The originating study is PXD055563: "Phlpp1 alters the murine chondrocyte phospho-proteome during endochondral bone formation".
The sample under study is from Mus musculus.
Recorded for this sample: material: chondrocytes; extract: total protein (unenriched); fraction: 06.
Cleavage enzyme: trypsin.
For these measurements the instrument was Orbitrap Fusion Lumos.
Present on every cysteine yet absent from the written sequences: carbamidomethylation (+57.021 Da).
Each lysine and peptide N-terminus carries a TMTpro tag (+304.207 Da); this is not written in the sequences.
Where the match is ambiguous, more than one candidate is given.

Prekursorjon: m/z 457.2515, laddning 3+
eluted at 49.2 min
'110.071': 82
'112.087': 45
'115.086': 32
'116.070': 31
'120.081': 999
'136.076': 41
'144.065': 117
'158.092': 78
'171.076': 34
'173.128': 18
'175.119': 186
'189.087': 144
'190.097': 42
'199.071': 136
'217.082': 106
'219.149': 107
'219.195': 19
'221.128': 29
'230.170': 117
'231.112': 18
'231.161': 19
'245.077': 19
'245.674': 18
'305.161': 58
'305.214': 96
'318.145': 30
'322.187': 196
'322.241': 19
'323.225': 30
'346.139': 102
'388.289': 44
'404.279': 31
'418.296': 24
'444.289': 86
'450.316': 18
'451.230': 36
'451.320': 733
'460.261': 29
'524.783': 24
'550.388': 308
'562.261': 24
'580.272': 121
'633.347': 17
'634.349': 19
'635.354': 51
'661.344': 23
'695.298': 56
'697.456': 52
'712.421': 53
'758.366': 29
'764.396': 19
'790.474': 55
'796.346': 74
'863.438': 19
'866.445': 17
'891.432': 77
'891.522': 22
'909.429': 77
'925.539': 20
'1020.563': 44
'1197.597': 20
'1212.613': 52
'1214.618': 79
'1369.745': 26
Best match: RLTDEEFR
Confidence in the match: 0.99
Modified residues: only the fixed ones
Elemental formula: C53[13C]7H97N15[15N]2O19
Share of listed intensity explained: 41%
Cleavages seen: 7 of 7
Observed mass: 1368.733 Da
Identified fragments:
m/z 175.119: y1
m/z 322.187: y2
m/z 451.230: y3
m/z 580.272: y4
m/z 695.298: y5
m/z 796.346: y6
m/z 909.429: y7
m/z 231.161: b1²⁺
m/z 790.474: b4
m/z 460.261: b5²⁺
m/z 524.783: b6²⁺
m/z 158.092: y1-NH3
m/z 305.161: y2-NH3
m/z 562.261: y4-H2O
m/z 1369.745: parent
m/z 112.087: imm R-NH3
m/z 120.081: imm F
m/z 305.214: tag ion